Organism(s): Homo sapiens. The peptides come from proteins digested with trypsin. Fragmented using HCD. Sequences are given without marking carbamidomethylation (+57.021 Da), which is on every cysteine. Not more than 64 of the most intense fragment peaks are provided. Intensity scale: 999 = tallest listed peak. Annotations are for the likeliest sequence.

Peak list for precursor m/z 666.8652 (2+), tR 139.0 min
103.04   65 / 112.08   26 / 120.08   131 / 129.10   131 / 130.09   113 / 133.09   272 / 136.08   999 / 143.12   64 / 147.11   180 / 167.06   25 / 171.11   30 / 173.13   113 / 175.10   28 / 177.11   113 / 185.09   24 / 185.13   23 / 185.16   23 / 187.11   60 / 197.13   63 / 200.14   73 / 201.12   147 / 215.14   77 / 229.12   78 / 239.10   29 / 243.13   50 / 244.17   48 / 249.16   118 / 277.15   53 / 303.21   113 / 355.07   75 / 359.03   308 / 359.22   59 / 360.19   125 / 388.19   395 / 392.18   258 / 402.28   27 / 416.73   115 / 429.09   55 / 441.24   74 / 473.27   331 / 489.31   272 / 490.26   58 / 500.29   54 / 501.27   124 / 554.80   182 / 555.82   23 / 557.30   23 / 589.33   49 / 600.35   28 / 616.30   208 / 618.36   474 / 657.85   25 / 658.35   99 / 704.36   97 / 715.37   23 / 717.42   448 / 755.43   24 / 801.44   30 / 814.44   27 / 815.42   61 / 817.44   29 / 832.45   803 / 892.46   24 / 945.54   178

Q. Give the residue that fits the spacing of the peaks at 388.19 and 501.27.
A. The peaks are 113.08 apart, matching leucine or isoleucine (L/I) with residue mass 113.08.

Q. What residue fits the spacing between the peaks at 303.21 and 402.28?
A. Observed 99.07, residue mass 99.07, matched to valine (V).

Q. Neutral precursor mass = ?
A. Taking the proton mass 1.00728 off the m/z and then multiplying by 2 gives 1331.716 Da.

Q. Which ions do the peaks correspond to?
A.
136.08 → Y immonium
832.45 → y7
618.36 → y5
717.42 → y6
388.19 → b3
473.27 → y8++
489.31 → y4
392.18 → YLD internal
616.30 → b5
554.80 → y9++
147.11 → y1
945.54 → y8
201.12 → LD-CO internal
129.10 → y1-H2O
360.19 → a3
501.27 → b4
249.16 → LY-CO internal
416.73 → y7++
303.21 → y2
130.09 → y1-NH3
658.35 → prec-NH3++
229.12 → LD internal
197.13 → a2
815.42 → y7-NH3
187.11 → SV internal
359.22 → y6++
277.15 → LY internal
600.35 → y5-H2O
814.44 → y7-H2O
402.28 → y3

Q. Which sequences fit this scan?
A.
1) (pyro)-QLYLDVESVRK (prob. 0.90)

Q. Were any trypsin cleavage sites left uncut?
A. 1, namely after R10.

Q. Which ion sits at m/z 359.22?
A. m/z 359.22 represents y6++, namely the last 6 residues (VESVRK), charge 2+.

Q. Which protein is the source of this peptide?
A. ELMO domain-containing protein 2 (ELMOD2, Q8IZ81), residues 107 to 117.